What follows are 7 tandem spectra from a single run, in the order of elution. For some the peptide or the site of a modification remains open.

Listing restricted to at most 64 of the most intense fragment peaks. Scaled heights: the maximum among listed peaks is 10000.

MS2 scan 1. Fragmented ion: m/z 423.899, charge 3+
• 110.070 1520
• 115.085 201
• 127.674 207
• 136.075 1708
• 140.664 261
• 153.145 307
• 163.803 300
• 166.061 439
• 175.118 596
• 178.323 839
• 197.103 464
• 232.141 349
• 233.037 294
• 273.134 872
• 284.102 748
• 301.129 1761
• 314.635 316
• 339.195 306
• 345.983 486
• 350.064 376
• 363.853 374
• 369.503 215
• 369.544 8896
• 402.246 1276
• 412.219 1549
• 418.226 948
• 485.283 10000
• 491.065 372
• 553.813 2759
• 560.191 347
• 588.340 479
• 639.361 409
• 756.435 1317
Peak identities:
mz,ion
175.118,y1
232.141,y2
402.246,y4
588.340,y6
756.435,y8
485.283,y10^2
553.813,y11^2
369.544,y11^3
301.129,b2
273.134,a2
418.226,precursor-NH3^3
110.070,imm(H)
136.075,imm(Y)
Best match: YHGRPASVAVGR
Posterior probability: 95%
Chemical formula: C55H88N20O15

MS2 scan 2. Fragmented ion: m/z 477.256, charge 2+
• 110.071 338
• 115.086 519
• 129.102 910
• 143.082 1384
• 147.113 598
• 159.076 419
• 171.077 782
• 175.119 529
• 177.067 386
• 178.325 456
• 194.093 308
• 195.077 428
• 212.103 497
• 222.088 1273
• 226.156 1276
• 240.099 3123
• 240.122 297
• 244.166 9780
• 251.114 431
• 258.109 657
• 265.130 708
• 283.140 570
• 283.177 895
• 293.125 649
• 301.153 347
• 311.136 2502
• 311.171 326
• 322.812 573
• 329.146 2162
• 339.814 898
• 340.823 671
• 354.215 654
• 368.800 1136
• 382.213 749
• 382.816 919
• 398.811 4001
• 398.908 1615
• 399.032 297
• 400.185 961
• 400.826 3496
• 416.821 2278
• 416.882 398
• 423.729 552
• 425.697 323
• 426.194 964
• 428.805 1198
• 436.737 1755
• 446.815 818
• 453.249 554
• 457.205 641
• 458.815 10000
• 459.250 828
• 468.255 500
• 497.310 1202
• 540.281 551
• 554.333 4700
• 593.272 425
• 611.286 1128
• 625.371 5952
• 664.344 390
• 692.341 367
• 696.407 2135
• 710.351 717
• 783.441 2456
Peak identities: no ion series assigned
Best match: none found

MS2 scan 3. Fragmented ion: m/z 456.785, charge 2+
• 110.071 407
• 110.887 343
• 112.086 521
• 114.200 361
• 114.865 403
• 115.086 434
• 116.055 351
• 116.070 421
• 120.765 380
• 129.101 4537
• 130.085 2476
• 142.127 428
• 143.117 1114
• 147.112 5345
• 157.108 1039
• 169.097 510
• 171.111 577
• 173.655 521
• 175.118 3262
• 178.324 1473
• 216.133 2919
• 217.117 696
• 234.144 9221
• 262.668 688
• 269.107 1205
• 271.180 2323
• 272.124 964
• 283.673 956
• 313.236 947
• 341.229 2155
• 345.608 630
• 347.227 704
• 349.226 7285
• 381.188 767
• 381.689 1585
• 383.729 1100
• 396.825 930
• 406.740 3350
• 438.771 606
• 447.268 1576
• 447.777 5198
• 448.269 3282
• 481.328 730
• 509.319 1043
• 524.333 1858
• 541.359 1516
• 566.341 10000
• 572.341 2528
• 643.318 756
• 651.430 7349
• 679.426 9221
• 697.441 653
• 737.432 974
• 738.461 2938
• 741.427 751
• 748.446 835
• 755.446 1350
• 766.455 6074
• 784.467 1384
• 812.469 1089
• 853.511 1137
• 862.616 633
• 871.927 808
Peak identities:
mz,ion
147.112,y1
234.144,y2
347.227,y3
572.341,y6
341.229,b3
509.319,b5
566.341,b6
283.673,b6^2
679.426,b7
766.455,b8
383.729,b8^2
129.101,y1-H2O
130.085,y1-NH3
216.133,y2-H2O
217.117,y2-NH3
748.446,b8-H2O
313.236,a3
651.430,a7
738.461,a8
447.777,precursor-H2O^2
448.269,precursor-NH3^2
143.117,GL-CO internal
169.097,PA internal
171.111,GL internal
112.086,imm(R-NH3)
Best match: RAIPAGLSK
Posterior probability: 80%

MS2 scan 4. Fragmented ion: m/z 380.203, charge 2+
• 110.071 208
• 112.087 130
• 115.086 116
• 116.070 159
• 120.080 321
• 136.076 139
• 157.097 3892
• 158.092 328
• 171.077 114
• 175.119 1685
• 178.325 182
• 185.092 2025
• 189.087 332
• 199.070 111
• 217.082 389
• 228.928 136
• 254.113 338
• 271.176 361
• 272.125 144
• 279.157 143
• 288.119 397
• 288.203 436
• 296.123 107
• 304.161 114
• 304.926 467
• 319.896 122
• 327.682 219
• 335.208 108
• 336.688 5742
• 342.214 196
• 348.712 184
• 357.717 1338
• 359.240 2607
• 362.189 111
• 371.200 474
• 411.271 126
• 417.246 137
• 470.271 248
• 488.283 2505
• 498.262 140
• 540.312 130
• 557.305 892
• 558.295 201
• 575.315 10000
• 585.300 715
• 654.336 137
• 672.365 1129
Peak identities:
mz,ion
175.119,y1
304.161,y2
488.283,y4
575.315,y5
672.365,y6
336.688,y6^2
185.092,b2
272.125,b3
158.092,y1-NH3
470.271,y4-H2O
557.305,y5-H2O
279.157,y5-H2O^2
327.682,y6-H2O^2
254.113,b3-H2O
157.097,a2
371.200,precursor-H2O^2
112.087,imm(R-NH3)
Best match: SPSIAER
Posterior probability: 75%

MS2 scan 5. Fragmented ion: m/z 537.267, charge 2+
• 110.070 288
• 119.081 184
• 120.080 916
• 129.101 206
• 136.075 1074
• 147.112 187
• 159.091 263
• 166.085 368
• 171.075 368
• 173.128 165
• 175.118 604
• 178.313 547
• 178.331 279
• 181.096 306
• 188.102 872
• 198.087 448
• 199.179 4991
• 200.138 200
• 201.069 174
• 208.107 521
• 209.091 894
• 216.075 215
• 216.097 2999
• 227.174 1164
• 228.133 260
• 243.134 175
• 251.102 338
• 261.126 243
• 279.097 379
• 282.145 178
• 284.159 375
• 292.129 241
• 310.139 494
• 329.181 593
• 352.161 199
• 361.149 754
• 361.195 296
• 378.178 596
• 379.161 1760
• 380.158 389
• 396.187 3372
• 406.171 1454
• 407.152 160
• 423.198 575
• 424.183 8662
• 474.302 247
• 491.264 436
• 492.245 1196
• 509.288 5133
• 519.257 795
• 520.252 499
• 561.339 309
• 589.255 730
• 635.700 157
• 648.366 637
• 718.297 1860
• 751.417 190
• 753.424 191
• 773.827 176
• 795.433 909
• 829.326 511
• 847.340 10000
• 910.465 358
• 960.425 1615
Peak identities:
mz,ion
175.118,y1
474.302,y4
561.339,y5
648.366,y6
795.433,y7
910.465,y8
279.097,b2
251.102,a2
120.080,imm(F)
136.075,imm(Y)
Best match: YDFSSVISR
Posterior probability: 90%
Chemical formula: C48H72N12O16

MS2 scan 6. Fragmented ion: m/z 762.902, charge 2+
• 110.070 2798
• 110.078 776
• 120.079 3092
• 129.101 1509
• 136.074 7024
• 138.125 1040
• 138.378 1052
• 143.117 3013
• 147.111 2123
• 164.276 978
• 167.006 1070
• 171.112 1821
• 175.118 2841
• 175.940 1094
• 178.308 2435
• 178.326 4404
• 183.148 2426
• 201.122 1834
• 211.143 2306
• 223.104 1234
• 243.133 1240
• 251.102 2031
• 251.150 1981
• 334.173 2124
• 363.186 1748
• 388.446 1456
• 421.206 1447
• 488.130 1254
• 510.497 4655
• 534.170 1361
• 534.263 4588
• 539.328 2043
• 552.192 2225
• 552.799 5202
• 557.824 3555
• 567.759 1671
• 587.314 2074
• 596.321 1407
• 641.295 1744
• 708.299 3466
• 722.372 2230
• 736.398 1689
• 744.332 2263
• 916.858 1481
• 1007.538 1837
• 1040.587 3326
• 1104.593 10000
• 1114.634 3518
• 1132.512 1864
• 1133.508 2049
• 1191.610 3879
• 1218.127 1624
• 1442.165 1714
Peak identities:
mz,ion
147.111,y1
363.186,y3
736.398,y6
1007.538,y9
1104.593,y10
552.799,y10^2
1191.610,y11
596.321,y11^2
171.112,b2
334.173,b3
421.206,b4
129.101,y1-H2O
1040.587,y10-CH4SO
587.314,y11-H2O^2
143.117,a2
136.074,imm(Y)
Best match: AVYSPTGIM(ox)LLSEK
Posterior probability: 95%
Chemical formula: C68H113N15O22S

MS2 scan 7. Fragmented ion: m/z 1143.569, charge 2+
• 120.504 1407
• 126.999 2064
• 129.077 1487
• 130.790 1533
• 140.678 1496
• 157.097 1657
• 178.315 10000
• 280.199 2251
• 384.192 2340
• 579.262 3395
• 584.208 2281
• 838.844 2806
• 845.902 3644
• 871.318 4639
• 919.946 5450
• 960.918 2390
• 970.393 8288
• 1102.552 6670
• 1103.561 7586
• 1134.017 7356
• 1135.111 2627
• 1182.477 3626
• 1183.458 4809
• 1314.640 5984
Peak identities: no ion series assigned
Best match: unassigned

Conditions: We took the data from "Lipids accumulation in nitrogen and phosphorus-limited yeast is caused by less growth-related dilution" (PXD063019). Species listed for the study: Yarrowia lipolytica and Rhodotorula toruloides. Experimental condition: strain: IFO0880; material: cells; method: label-free data-dependent acquisition, Orbitrap Fusion Lumos. Cleaved with trypsin. Peptide fragmentation: HCD.